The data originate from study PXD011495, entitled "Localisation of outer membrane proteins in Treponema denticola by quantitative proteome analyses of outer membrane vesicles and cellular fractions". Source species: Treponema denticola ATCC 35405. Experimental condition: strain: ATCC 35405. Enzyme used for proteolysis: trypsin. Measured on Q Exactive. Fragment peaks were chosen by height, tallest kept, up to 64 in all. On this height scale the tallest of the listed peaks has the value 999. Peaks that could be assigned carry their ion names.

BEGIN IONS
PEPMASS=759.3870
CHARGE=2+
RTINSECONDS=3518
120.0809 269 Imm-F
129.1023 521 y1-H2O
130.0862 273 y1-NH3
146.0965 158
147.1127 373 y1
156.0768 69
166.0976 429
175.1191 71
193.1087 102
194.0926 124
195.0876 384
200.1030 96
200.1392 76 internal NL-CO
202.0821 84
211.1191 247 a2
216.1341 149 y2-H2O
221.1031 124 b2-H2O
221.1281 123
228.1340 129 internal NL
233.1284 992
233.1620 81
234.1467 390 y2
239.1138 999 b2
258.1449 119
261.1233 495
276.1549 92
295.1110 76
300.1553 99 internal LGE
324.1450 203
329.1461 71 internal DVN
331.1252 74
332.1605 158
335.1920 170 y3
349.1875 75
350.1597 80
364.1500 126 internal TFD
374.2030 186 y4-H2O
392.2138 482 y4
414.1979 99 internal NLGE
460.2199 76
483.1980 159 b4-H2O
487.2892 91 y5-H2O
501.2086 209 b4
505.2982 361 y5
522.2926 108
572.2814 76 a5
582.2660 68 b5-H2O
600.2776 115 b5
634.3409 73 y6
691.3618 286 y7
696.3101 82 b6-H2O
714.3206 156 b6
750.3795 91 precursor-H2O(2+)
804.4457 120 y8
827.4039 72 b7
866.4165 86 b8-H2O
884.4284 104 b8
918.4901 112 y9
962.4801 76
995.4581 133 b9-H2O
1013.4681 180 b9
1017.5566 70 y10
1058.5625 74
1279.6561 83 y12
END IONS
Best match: HTFDVNLGEIGTSK (0.99)
Mods: none; Explained intensity: 63%; Bonds covered: 11 of 13; Protein's organism: Treponema denticola; Precursor neutral mass: 1516.759 Da; Stretches of unproven order: H1-T2, F3-D4